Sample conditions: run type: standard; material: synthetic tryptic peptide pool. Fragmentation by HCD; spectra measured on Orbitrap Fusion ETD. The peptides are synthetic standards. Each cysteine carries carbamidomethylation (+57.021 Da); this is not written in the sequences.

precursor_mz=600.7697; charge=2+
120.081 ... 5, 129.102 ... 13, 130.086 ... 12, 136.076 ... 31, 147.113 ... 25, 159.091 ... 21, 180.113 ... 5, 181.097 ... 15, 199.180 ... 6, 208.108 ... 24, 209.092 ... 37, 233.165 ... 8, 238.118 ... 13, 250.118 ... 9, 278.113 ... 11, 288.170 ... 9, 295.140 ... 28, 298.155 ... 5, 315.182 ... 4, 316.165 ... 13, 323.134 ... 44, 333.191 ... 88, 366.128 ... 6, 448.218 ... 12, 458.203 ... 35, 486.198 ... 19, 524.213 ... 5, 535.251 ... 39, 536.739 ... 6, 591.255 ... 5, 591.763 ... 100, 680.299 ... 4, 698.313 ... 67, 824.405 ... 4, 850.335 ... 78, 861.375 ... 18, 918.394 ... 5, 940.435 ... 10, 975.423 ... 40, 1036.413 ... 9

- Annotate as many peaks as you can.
  y1-H2O: 129.102
y1-NH3: 130.086
immonium Y: 136.076
y1: 147.113
immonium W: 159.091
b2-H2O: 208.108
b2-NH3: 209.092
int GGY: 278.113
y2-H2O: 315.182
y2-NH3: 316.165
b4-NH3: 323.134
y2: 333.191
int YSD: 366.128
y3: 448.218
b5-NH3: 486.198
y4: 535.251
y9 2+: 536.739
precursor-H2O 2+: 591.763
y5-H2O: 680.299
y5: 698.313
b8-H2O: 850.335
y6: 861.375
y7: 918.394
y8: 975.423
b9-H2O: 1036.413

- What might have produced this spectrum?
  QPGGYYSDWK 99%

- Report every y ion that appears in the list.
  y1, y2, y3, y4, y5, y6, y7, y8 and y9.